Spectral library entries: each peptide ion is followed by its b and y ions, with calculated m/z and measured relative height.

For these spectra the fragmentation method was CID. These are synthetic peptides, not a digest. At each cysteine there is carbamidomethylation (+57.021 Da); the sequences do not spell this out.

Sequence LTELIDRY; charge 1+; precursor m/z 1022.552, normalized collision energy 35
338.182; 7202 <y2>
344.182; 900 <b3>
453.209; 400 <y3>
457.266; 1500 <b4>
566.293; 500 <y4>
570.350; 900 <b5>
679.377; 10000 <y5>
685.377; 400 <b6>
808.420; 900 <y6>
841.478; 7798 <b7>
909.468; 500 <y7>

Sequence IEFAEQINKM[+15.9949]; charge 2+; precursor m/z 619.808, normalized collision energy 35
243.134; 3691 <b2>
294.148; 2461 <y2>
390.202; 2000 <b3>
408.191; 4614 <y3>
461.239; 1384 <b4>
498.745; 4768 <y8(2+)>
521.275; 3538 <y4>
537.285; 2307 <b9(2+)>
563.266; 615 <y9(2+)>
590.282; 1692 <b5>
649.334; 2153 <y5>
718.341; 2461 <b6>
778.376; 3076 <y6>
831.425; 5078 <b7>
849.413; 2922 <y7>
945.468; 2922 <b8>
996.482; 6616 <y8>
1073.563; 10000 <b9>
1125.525; 154 <y9>

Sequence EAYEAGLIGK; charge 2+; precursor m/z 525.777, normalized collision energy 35
201.087; 400 <b2>
204.134; 4600 <y2>
317.218; 5098 <y3>
344.205; 100 <y7(2+)>
364.150; 2300 <b3>
425.737; 4199 <y8(2+)>
430.302; 1000 <y4>
487.324; 10000 <y5>
493.193; 300 <b4>
558.361; 9199 <y6>
564.230; 300 <b5>
687.404; 3601 <y7>
734.336; 300 <b7>
847.420; 800 <b8>
850.467; 1801 <y8>
904.441; 100 <b9>

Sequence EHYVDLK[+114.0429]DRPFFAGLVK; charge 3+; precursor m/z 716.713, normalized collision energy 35
246.181; 300 <y2>
267.109; 1500 <b2>
359.265; 100 <y3>
416.287; 300 <y4>
430.172; 1600 <b3>
439.760; 500 <y8(2+)>
487.324; 300 <y5>
500.248; 100 <b7(2+)>
517.811; 1700 <y9(2+)>
529.241; 300 <b4>
575.324; 2200 <y10(2+)>
634.392; 300 <y6>
635.812; 1000 <b9(2+)>
644.267; 800 <b5>
684.339; 700 <b10(2+)>
696.393; 4099 <y11(2+)>
752.935; 4800 <y12(2+)>
757.352; 200 <b6>
781.461; 400 <y7>
810.449; 9102 <y13(2+)>
831.407; 400 <b12(2+)>
859.983; 7900 <y14(2+)>
866.926; 100 <b13(2+)>
878.513; 2500 <y8>
895.436; 400 <b14(2+)>
941.515; 10000 <y15(2+)>
951.979; 700 <b15(2+)>
999.489; 100 <b7>
1001.513; 1400 <b16(2+)>
1034.615; 300 <y9>
1114.516; 100 <b8>

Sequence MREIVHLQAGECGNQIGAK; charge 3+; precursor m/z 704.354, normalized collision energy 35
218.150; 200 <y2>
258.661; 100 <y5(2+)>
275.171; 1700 <y3>
288.149; 300 <b2>
383.705; 5601 <b6(2+)>
388.255; 1500 <y4>
417.191; 500 <b3>
424.208; 400 <y8(2+)>
440.247; 5400 <b7(2+)>
504.276; 8599 <b8(2+)>
516.314; 400 <y5>
517.240; 500 <y10(2+)>
530.276; 1400 <b4>
539.795; 5400 <b9(2+)>
552.759; 500 <y11(2+)>
568.306; 2600 <b10(2+)>
616.788; 800 <y12(2+)>
629.344; 6802 <b5>
630.357; 2600 <y6>
632.827; 6499 <b11(2+)>
673.330; 2900 <y13(2+)>
687.378; 10000 <y7>
712.842; 700 <b12(2+)>
741.860; 3301 <y14(2+)>
766.403; 8198 <b6>
791.394; 500 <y15(2+)>
798.375; 1801 <b14(2+)>
847.409; 5000 <y8>
862.404; 6099 <b15(2+)>
879.487; 4099 <b7>
912.457; 900 <y17(2+)>
918.946; 4399 <b16(2+)>
947.457; 2400 <b17(2+)>
976.452; 1600 <y9>
982.975; 3701 <b18(2+)>
990.508; 100 <y18(2+)>
1007.545; 800 <b8>
1033.473; 8301 <y10>
1078.583; 400 <b9>
1104.510; 8501 <y11>
1135.604; 200 <b10>
1232.569; 1801 <y12>
1264.647; 200 <b11>
1345.653; 500 <y13>

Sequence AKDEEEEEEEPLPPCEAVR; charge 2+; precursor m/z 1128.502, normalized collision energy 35
702.294; 200 <b6>
731.350; 700 <y6>
811.857; 200 <b14(2+)>
828.403; 10000 <y7>
831.337; 300 <b7>
941.487; 300 <y8>
960.379; 500 <b8>
1038.540; 4800 <y9>
1041.446; 100 <b18(2+)>
1089.422; 900 <b9>
1092.984; 200 <y18(2+)>
1167.583; 1300 <y10>
1218.464; 2900 <b10>
1296.625; 800 <y11>
1315.517; 100 <b11>
1425.668; 600 <y12>
1428.601; 5601 <b12>
1525.654; 300 <b13>
1554.710; 400 <y13>
1683.753; 200 <y14>
1812.796; 100 <y15>
1911.780; 200 <b16>

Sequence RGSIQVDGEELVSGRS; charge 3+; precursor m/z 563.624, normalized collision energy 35
253.140; 455 <y5(2+)>
262.151; 455 <y2>
271.656; 2046 <b5(2+)>
301.162; 909 <b3>
309.682; 455 <y6(2+)>
319.172; 4093 <y3>
374.203; 227 <y7(2+)>
406.204; 4317 <y4>
407.214; 909 <b8(2+)>
438.725; 227 <y8(2+)>
467.235; 455 <y9(2+)>
471.736; 1591 <b9(2+)>
505.273; 4093 <y5>
524.749; 1819 <y10(2+)>
536.257; 3865 <b10(2+)>
542.305; 2046 <b5>
592.799; 5910 <b11(2+)>
618.357; 909 <y6>
638.312; 227 <y12(2+)>
642.333; 5455 <b12(2+)>
685.849; 10000 <b13(2+)>
714.360; 1819 <b14(2+)>
738.370; 455 <y14(2+)>
747.400; 682 <y7>
756.400; 227 <b7>
766.881; 227 <y15(2+)>
792.410; 7958 <b15(2+)>
813.421; 455 <b8>
942.464; 227 <b9>
1071.506; 682 <b10>

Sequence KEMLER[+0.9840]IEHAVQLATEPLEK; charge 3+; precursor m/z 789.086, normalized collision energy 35
243.650; 100 <y4(2+)>
251.638; 100 <b4(2+)>
258.145; 600 <b2>
276.155; 300 <y2>
316.160; 100 <b5(2+)>
358.695; 200 <y6(2+)>
389.185; 700 <b3>
450.755; 200 <y8(2+)>
451.244; 300 <b7(2+)>
486.292; 9702 <y4>
502.269; 500 <b4>
514.785; 500 <y9(2+)>
515.766; 100 <b8(2+)>
584.295; 2000 <b9(2+)>
615.335; 2500 <y5>
619.814; 3899 <b10(2+)>
631.312; 600 <b5>
668.367; 2000 <y12(2+)>
669.348; 5098 <b11(2+)>
716.383; 10000 <y6>
732.888; 1300 <y13(2+)>
733.377; 5898 <b12(2+)>
825.438; 7900 <b14(2+)>
867.973; 1801 <y15(2+)>
875.961; 1600 <b15(2+)>
900.504; 6299 <y8>
901.481; 2900 <b7>
932.494; 2000 <y16(2+)>
940.483; 4199 <b16(2+)>
989.009; 1300 <b17(2+)>
1028.562; 6802 <y9>
1030.524; 1200 <b8>
1045.551; 1500 <b18(2+)>
1054.556; 2500 <y18(2+)>
1110.073; 4500 <b19(2+)>
1119.078; 6099 <y19(2+)>
1127.631; 4299 <y10>
1167.583; 600 <b9>
1198.668; 1600 <y11>
1238.620; 300 <b10>
1335.727; 200 <y12>
1337.688; 900 <b11>
1464.769; 200 <y13>
1465.747; 300 <b12>
1577.853; 100 <y14>
1578.831; 300 <b13>